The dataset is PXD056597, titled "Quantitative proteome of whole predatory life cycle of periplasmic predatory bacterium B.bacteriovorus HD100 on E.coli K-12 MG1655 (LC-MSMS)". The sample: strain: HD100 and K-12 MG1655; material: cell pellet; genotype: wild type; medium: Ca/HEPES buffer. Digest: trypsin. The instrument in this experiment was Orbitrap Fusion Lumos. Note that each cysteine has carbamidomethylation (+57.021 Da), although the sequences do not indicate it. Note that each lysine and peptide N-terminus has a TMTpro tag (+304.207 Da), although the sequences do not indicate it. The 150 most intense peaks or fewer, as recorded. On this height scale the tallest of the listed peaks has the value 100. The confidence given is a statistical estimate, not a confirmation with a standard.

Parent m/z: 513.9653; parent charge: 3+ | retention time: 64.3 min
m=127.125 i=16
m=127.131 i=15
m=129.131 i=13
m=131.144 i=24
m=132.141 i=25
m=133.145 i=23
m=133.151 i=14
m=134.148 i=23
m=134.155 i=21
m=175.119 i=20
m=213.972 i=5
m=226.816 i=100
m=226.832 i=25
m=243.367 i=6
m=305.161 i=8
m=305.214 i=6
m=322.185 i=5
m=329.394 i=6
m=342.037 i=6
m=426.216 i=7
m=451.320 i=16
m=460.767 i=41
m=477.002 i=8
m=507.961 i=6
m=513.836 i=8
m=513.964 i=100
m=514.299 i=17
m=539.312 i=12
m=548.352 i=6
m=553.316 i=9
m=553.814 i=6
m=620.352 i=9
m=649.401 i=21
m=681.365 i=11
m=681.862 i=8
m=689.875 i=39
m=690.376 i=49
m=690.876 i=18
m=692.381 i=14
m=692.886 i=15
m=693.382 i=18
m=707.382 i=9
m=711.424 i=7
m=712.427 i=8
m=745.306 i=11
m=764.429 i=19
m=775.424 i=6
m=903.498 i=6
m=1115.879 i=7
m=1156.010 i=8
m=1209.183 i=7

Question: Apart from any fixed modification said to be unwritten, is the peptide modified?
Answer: No reportable modification.

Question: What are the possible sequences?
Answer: SLDRDTLIFR (0.99)

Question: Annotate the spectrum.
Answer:
y1+	175.119
y2+	322.185
y4+	548.352
y5+	649.401
y6+	764.429
y7++	460.767
b3+	620.352
b7++	553.316
y2-NH3+	305.161
y7-NH3+	903.498
precursor-H2O+++	507.961
precursor+++	513.964
intact tag	305.214
tag reporter	127.125
tag reporter	127.131
tag reporter	129.131
tag reporter	131.144
tag reporter	132.141
tag reporter	133.145
tag reporter	133.151
tag reporter	134.148
tag reporter	134.155
precursor+++ 13C	514.299
b7++ 13C	553.814

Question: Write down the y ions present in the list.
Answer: y1, y2, y4, y5, y6 and y7.

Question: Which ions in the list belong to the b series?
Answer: b3 and b7.